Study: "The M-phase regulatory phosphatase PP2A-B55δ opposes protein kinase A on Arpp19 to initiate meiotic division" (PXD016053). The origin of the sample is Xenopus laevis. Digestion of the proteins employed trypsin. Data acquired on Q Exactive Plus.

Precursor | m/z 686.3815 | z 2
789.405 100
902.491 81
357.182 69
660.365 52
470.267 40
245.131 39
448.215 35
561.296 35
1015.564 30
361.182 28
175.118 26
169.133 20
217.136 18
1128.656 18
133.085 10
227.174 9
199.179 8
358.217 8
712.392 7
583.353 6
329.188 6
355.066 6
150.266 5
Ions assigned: 175.118 y1, 561.296 y4, 660.365 y5, 789.405 y6, 902.491 y7, 1015.564 y8, 357.182 b3, 470.267 b4, 583.353 b5, 712.392 b6, 329.188 a3, 199.179 internal-LL-CO, 227.174 internal-LL
Assignment: QVELLEVEKER [0.90]
Calculated monoisotopic mass: 1370.7405 Da; Error: +5.8 ppm; Matched intensity: 71%; Bond coverage: 6 of 10; Protein: GRIP and coiled-coil domain-containing protein 2 (gcc2.S, A0A1L8H8N7); Position in protein: 1209-1219